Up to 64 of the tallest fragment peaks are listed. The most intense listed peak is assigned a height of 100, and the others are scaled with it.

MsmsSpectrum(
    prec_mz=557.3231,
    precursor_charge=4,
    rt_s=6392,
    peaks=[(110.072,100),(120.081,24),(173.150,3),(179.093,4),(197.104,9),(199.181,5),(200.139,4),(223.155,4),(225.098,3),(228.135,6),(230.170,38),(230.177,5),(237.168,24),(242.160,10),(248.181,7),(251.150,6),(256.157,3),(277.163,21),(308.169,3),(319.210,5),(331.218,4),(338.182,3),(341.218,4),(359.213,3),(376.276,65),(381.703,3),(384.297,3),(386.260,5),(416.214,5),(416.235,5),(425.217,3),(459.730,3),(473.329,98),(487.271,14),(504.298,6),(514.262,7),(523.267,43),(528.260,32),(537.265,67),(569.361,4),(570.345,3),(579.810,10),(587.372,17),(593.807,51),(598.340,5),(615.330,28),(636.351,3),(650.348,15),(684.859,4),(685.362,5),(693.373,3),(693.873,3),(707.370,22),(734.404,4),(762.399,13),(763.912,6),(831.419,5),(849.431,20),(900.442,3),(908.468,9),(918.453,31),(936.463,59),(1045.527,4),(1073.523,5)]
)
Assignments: {"H immonium": 110.072, "F immonium": 120.081, "internal-SH-CO": 197.104, "internal-IN-CO": 200.139, "internal-HL-CO": 223.155, "internal-SH": 225.098, "internal-IN": 228.135, "whole tag": 230.170, "y2^2+": 237.168, "internal-HL": 251.150, "a1": 331.218, "internal-SHL": 338.182, "internal-LIN": 341.218, "b1": 359.213, "y1": 376.276, "b2": 416.235, "internal-SSHL": 425.217, "y2": 473.329, "b3": 487.271, "b8-H2O^2+": 528.260, "b8^2+": 537.265, "y3-H2O": 569.361, "y3-NH3": 570.345, "y3": 587.372, "b9^2+": 593.807, "b4": 615.330, "b10^2+": 650.348, "b11^2+": 707.370, "a5": 734.404, "b5": 762.399, "b12^2+": 763.912, "b6-H2O": 831.419, "b6": 849.431, "a7": 908.468, "b7-H2O": 918.453, "b7": 936.463, "a8": 1045.527, "b8": 1073.523}
Proposed peptides:
1. (+229.16)-EGAQFSSHLINLLNPK(+229.16) | 0.99
Modifications: a TMT 6/10/11-plex tag on the N-terminus and a TMT 6/10/11-plex tag on K16
Calculated monoisotopic mass: 2225.2574 Da
Matched intensity: 82%
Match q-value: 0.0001
Measured neutral mass: 2225.263 Da
Order not fixed by the main ion series: none

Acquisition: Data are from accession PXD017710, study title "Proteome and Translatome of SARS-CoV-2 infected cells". Biological source: Homo sapiens. Sample conditions: run type: fraction series; material: cells; fraction: 8. Digestion: trypsin. Acquired on Q Exactive HF with HCD.